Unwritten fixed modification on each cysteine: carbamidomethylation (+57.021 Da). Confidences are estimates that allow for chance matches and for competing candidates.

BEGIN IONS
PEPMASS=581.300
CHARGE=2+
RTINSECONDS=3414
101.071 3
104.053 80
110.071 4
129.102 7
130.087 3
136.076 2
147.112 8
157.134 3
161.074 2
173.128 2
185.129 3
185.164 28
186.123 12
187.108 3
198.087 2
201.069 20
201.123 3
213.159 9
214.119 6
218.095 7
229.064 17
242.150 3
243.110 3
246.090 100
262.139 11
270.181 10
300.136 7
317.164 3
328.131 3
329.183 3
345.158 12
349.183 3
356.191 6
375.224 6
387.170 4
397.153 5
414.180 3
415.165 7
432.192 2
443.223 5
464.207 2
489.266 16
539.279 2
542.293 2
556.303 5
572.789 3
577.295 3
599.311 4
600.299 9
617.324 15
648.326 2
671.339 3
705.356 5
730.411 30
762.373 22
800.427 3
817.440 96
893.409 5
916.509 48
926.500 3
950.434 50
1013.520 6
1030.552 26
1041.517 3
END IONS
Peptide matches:
1. MNVSLQNIDK: 99%
Modifications: none
Formula: C48H84N14O17S
Share of listed intensity explained: 73%
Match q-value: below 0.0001
Matched peaks:
- y1 +K, 147.11
- y2 +D, 262.14
- y3 +I, 375.22
- y4 +N, 489.27
- y5 +Q, 617.32
- y6 +L, 730.41
- y7 +S, 817.44
- y8 +V, 916.51
- y9 +N, 1030.55
- b2 +MN, 246.09
- b3 +V, 345.16
- b4 +S, 432.19
- y1-18, 129.10
- y1-17, 130.09
- y5-18, 599.31
- y5-17, 600.30
- y9-17, 1013.52
- b2-17, 229.06
- b3-17, 328.13
- b4-18, 414.18
- b4-17, 415.17
- a2, 218.10
- a3, 317.16
- prec-17^2+, 572.79
- int SL-28, 173.13
- int NV-28, 186.12
- int VS, 187.11
- int SL, 201.12
- int NV, 214.12
- int LQ, 242.15
- int QN, 243.11
- int SLQ, 329.18
- int LQN, 356.19
- int SLQN, 443.22
- immonium Q, 101.07
- immonium M, 104.05
Likely co-fragmented peptide: VIGMGGALDSSR (2+, m/z 581.80): b2 213.16, b3 270.18, y3 349.18, y4 464.21, y5 577.30, y6 648.33, y7 705.36, y8 762.37, y9 893.41, y10 950.43

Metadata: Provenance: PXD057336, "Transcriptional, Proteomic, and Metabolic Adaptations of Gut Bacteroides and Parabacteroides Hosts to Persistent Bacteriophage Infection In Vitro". Protease for the digest: trypsin. Note that the data were acquired on Orbitrap Exploris 480 with HCD fragmentation.